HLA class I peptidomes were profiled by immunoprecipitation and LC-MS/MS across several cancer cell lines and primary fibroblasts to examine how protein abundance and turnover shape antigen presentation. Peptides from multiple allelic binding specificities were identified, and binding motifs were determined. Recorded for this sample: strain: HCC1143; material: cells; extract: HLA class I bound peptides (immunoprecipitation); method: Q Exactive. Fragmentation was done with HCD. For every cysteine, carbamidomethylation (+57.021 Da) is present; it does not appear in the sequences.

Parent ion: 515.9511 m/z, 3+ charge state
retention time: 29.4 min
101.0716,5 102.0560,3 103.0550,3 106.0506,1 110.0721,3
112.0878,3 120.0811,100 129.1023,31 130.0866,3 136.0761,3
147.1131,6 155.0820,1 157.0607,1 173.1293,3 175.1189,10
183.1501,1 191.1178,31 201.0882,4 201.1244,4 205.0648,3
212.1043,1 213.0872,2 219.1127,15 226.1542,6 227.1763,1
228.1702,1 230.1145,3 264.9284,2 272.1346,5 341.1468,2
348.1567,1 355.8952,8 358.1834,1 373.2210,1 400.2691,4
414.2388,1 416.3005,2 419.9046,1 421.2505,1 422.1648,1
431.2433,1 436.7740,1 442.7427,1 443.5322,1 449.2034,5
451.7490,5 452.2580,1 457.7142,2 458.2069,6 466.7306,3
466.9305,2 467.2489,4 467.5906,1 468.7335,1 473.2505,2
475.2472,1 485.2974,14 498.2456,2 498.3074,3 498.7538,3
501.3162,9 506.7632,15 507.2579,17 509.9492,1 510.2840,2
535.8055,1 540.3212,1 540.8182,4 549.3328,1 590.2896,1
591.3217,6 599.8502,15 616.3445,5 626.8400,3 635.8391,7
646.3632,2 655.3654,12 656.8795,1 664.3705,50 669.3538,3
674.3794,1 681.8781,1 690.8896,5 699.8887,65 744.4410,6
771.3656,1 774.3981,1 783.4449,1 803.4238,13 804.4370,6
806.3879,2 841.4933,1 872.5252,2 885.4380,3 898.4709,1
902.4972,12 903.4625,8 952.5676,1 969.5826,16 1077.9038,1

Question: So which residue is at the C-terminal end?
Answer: The residue is lysine (K).

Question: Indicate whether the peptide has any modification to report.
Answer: No, there is none to report.

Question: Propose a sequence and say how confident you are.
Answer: FAETQPKKDTPRK (99%)

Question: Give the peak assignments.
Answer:
y1 147.1131
y3 400.2691
y4 501.3162
y5 616.3445
y6 744.4410
y7 872.5252
y7++ 436.7740
y8 969.5826
y8++ 485.2974
y9++ 549.3328
y10++ 599.8502
y11++ 664.3705
y12++ 699.8887
y12+++ 466.9305
b2 219.1127
b3 348.1567
b4 449.2034
y1-H2O 129.1023
y1-NH3 130.0866
y8-NH3 952.5676
y9-H2O++ 540.3212
y9-NH3++ 540.8182
y11-H2O++ 655.3654
y12-H2O++ 690.8896
a2 191.1178
p-H2O+++ 509.9492
p-NH3+++ 510.2840
int(AE) 201.0882
int(TQ-H2O) 212.1043
int(PK) 226.1542
int(TQ) 230.1145
Q immonium 101.0716
E immonium 102.0560
R-NH3 immonium 112.0878
F immonium 120.0811